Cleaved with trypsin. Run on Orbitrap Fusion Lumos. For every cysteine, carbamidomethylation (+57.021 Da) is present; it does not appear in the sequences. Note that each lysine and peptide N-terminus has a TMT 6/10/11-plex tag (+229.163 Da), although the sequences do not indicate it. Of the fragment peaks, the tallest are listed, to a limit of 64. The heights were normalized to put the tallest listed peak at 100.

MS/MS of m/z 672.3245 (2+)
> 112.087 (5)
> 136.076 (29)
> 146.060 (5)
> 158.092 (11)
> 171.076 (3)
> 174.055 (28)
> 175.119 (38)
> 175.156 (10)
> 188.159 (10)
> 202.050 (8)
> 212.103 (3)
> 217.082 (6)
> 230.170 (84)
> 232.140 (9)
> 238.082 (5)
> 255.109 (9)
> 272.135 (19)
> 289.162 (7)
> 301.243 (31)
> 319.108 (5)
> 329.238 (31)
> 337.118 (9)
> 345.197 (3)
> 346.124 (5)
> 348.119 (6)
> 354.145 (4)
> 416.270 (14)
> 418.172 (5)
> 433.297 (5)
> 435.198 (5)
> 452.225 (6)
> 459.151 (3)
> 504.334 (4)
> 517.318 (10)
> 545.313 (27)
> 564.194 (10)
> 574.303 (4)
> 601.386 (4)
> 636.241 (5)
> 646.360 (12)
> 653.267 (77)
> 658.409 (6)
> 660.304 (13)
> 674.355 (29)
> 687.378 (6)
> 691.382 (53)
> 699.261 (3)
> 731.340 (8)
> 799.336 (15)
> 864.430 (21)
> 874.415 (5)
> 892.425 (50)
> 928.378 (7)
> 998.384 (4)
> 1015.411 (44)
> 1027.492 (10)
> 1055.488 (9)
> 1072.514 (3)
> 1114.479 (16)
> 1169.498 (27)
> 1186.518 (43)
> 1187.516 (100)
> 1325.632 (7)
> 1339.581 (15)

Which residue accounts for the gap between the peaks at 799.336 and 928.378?
That is a gap of 129.042, so it matches glutamate (E) (residue mass 129.043).

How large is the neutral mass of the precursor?
By the relation M = (m/z − 1.00728) × 2, M is 1342.634 Da.

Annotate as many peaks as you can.
y1 +R 175.119, y2 +N 289.162, y3 +Y 452.225, y5 +EW[+31.9898] 799.336, y6 +E 928.378, y7 +S 1015.411, b1 +V 329.238, b2 +S 416.270, b3 +E 545.313, b4 +E 674.355, b5 +W[+31.9898] 892.425, b6 +Y 1055.488, y1-NH3 158.092, y2-NH3 272.135, y3-NH3 435.198, y4-NH3 653.267, y7-NH3 998.384, b5-H2O 874.415, a1 301.243, a3 517.318, a4 646.360, a5 864.430, a6 1027.492, internal SE 217.082, internal SEE 346.124, internal EW[+31.9898] 348.119, internal SEEW[+31.9898] 564.194, imm R-NH3 112.087, imm Y 136.076, whole tag 230.170

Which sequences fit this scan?
VSEEW[+31.9898]YNR - 90%

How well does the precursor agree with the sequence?
The calculated m/z equals 672.3251; accordingly, the error equals -0.9 ppm.